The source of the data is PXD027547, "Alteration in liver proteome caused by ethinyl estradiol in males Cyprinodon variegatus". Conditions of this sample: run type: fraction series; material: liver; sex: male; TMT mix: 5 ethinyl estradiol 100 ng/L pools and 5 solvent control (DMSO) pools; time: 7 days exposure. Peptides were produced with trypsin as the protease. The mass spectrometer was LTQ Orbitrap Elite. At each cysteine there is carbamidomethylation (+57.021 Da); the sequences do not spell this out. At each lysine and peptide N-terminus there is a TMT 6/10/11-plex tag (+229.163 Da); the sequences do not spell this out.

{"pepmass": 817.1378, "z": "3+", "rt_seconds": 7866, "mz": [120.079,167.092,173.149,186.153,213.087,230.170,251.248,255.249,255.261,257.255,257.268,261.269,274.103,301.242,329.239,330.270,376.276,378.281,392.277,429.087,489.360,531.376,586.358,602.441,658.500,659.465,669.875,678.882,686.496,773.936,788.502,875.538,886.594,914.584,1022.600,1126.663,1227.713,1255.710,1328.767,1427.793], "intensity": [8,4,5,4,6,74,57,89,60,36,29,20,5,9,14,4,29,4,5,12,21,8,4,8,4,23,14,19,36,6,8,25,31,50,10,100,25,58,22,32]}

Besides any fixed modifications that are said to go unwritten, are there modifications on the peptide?
No, none.

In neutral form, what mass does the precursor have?
Take the m/z, subtract 1.00728, multiply what remains by 3, and you get 2448.392 Da.

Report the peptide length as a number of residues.
Peptide length = 16 residues.

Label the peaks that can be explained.
imm F	120.079
PD internal	213.087
tag ion	230.170
SEG internal	274.103
a1	301.242
b1	329.239
y1	376.276
b3++	392.277
y2	489.360
KPM internal	586.358
y3	602.441
a2	658.500
y4	659.465
b8-H2O++	669.875
b8++	678.882
b2	686.496
y5	788.502
y6	875.538
a4	886.594
b4	914.584
y7	1022.600
b6	1126.663
a7	1227.713
b7	1255.710
b9	1427.793

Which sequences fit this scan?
{"VKPMPDETAFSEGLLK": "99%"}

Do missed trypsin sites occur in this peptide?
Missed cleavages: none.

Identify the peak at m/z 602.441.
mz=602.441; ion=y3; description=the last 3 residues (LLK), charge 1+

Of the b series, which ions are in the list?
b1, b2, b3, b4, b6, b7, b8 and b9.